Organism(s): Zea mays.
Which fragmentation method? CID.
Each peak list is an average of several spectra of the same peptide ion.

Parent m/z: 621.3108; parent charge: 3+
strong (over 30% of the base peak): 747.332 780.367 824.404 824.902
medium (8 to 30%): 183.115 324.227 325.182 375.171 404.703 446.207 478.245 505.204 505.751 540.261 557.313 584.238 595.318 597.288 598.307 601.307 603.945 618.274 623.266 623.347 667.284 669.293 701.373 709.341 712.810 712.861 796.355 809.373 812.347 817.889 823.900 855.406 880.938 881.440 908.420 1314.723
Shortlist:
1. NLPLNATETQLEDEFK, 0.90
Mods: none
Molecular formula: C81H128N20O30
Theoretical neutral mass: 1860.9105 Da
Residues whose order the peaks leave open: N1-L2, L4-A6, T7-T9, E12-K16
Annotation: 324.227 [LPL internal], 325.182 [b3], 446.207 [y7-NH3²⁺], 623.347 [b6], 667.284 [y5], 780.367 [y6], 809.373 [y14-NH3²⁺], 817.889 [y14²⁺], 908.420 [y7]